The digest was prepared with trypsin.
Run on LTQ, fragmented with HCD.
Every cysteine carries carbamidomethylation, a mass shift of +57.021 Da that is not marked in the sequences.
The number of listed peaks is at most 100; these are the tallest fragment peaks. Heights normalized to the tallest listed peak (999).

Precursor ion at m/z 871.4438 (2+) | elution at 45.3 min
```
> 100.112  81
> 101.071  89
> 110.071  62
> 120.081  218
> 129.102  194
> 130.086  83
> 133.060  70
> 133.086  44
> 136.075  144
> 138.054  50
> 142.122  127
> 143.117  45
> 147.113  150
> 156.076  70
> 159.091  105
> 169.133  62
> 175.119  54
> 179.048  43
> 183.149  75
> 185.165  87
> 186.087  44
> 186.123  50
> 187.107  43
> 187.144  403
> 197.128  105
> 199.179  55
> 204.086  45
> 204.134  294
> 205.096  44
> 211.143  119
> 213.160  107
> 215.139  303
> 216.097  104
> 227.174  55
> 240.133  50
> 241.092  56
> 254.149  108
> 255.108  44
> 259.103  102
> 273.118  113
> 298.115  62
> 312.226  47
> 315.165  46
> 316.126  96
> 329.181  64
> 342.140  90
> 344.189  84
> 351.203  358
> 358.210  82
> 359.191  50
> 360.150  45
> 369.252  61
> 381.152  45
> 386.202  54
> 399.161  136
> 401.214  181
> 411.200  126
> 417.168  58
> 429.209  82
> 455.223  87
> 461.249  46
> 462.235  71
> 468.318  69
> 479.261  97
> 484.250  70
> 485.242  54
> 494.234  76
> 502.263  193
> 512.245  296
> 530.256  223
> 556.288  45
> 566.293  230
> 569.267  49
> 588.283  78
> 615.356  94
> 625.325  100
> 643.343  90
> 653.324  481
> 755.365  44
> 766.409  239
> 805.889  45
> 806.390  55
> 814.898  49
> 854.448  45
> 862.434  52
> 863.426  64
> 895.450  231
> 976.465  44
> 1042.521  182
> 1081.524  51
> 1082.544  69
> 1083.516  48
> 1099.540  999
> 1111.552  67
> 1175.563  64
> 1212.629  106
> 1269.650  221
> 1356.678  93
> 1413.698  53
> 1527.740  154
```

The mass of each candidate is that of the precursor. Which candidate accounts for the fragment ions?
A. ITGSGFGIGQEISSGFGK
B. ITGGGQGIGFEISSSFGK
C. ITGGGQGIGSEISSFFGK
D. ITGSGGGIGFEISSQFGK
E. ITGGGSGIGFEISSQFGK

ITGGGSGIGFEISSQFGK, candidate E.

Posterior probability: 99%
Explained peaks: 147.113 y1; 204.134 y2; 351.203 y3; 479.261 y4; 566.293 y5; 653.324 y6; 766.409 y7; 895.450 y8; 1042.521 y9; 1099.540 y10; 1212.629 y11; 1269.650 y12; 1356.678 y13; 1413.698 y14; 1527.740 y16; 814.898 y17(2+); 215.139 b2; 329.181 b4; 386.202 b5; 530.256 b7; 643.343 b8; 976.465 b11; 129.102 y1-H2O; 130.086 y1-NH3; 186.123 y2-H2O; 187.107 y2-NH3; 461.249 y4-H2O; 462.235 y4-NH3; 1081.524 y10-H2O; 755.365 y16-H2O(2+); 805.889 y17-H2O(2+); 806.390 y17-NH3(2+); 197.128 b2-H2O; 254.149 b3-H2O; 455.223 b6-H2O; 512.245 b7-H2O; 625.325 b8-H2O; 187.144 a2; 358.210 a5; 502.263 a7; 862.434 precursor-H2O(2+); 205.096 int(GF); 216.097 int(SQ); 259.103 int(GGGS); 273.118 int(TGGG); 315.165 int(GSGI); 101.071 Imm-Q; 120.081 Imm-F